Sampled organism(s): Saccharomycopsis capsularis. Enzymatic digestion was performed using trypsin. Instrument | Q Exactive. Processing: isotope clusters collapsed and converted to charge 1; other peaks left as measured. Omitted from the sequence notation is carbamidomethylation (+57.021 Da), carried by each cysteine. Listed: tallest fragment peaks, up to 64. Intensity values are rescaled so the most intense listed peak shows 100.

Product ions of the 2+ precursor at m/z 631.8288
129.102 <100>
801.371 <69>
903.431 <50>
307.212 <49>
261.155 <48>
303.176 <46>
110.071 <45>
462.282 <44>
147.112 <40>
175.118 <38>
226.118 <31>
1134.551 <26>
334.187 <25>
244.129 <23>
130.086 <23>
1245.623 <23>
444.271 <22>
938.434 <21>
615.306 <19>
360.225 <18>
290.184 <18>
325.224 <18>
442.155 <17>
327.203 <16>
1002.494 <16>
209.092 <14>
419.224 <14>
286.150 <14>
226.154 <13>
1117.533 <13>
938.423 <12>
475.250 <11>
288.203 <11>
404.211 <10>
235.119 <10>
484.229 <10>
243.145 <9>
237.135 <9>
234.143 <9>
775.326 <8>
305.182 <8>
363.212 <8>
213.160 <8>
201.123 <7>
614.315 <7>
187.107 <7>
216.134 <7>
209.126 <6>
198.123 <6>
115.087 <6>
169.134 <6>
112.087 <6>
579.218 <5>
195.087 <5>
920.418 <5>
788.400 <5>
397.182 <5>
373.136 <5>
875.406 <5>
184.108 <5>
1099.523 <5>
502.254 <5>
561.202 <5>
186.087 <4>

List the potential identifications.
KPVHPNDDVNK 99%

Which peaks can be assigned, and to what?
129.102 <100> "y1-H2O"
801.371 <69> "y7"
903.431 <50> "b8"
307.212 <49> "b3-H2O"
261.155 <48> "y2"
303.176 <46> "unknown"
110.071 <45> "immonium H"
462.282 <44> "b4"
147.112 <40> "y1"
175.118 <38> "unknown"
226.118 <31> "unknown"
1134.551 <26> "y10"
334.187 <25> "internal PVH"
244.129 <23> "y2-NH3"
130.086 <23> "y1-NH3"
1245.623 <23> "unknown"
444.271 <22> "b4-H2O"
938.434 <21> "y8"
615.306 <19> "unknown"
360.225 <18> "y3"
290.184 <18> "unknown"
325.224 <18> "b3"
442.155 <17> "internal PNDD"
327.203 <16> "unknown"
1002.494 <16> "b9"
209.092 <14> "unknown"
419.224 <14> "unknown"
286.150 <14> "unknown"
226.154 <13> "b2"
1117.533 <13> "y10-NH3"
938.423 <12> "unknown"
475.250 <11> "y4"
288.203 <11> "unknown"
404.211 <10> "unknown"
235.119 <10> "internal HP"
484.229 <10> "unknown"
243.145 <9> "y2-H2O"
237.135 <9> "internal VH"
234.143 <9> "unknown"
775.326 <8> "unknown"
305.182 <8> "unknown"
363.212 <8> "unknown"
213.160 <8> "unknown"
201.123 <7> "unknown"
614.315 <7> "unknown"
187.107 <7> "unknown"
216.134 <7> "unknown"
209.126 <6> "b2-NH3"
198.123 <6> "unknown"
115.087 <6> "unknown"
169.134 <6> "unknown"
112.087 <6> "unknown"
579.218 <5> "unknown"
195.087 <5> "unknown"
920.418 <5> "y8-H2O"
788.400 <5> "b7"
397.182 <5> "unknown"
373.136 <5> "unknown"
875.406 <5> "unknown"
184.108 <5> "unknown"
1099.523 <5> "b10-NH3"
502.254 <5> "unknown"
561.202 <5> "unknown"
186.087 <4> "unknown"

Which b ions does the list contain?
b2, b3, b4, b7, b8 and b9.

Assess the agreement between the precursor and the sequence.
Theoretical m/z = 631.8280, thus error = +1.2 ppm.

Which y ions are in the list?
y1, y2, y3, y4, y7, y8 and y10.